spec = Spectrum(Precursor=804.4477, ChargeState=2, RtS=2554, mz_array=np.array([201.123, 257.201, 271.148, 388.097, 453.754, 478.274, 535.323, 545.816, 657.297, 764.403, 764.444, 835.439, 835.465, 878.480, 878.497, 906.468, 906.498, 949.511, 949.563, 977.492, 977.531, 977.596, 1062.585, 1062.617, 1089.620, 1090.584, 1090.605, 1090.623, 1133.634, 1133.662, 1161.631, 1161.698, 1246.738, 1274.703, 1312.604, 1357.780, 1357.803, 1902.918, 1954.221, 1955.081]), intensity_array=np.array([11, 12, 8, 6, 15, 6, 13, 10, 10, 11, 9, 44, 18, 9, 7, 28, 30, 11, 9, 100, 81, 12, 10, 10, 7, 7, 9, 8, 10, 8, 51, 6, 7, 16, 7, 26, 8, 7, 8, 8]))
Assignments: 977.531: b_11, 1161.631: b_13, 835.439: b_9, 906.468: b_10, 1357.780: b_15-H2O, 1274.703: b_14, 453.754: b_10^2, 949.511: a_11, 201.123: internal TV, 764.403: b_8, 1133.634: a_13, 545.816: b_12^2, 878.480: a_10, 1090.605: b_12, 1246.738: a_14, 478.274: b_4
Interpretation: [Gln->pyro-Glu]-QPLRSAAGAAALALTVD
Estimated confidence: 99%
Other contenders: none
Modifications: cyclisation to pyroglutamate on the N-terminus
Molecular formula: C70H118N20O23
Calculated monoisotopic mass: 1606.8679 Da
Error: +8.1 ppm
Backbone bonds with an ion: 8 of 16
Species: Homo sapiens
Neutral mass: 1606.881 Da

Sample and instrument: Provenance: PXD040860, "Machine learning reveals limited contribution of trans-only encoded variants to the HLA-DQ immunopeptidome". Organism: Homo sapiens. Conditions of this sample: run type: fraction series; strain: IHW09090; material: HLA-homozygous B lymphoblastoid cells; medium: RPMI with 15% fetal bovine serum and sodium pyruvate; extract: HLA-DQ-bound peptides (SPVL3 antibody affinity eluate); fraction: RP-HPLC fraction 25. Data were acquired on peptides that had not been treated with a protease. Instrument: TripleTOF 5600.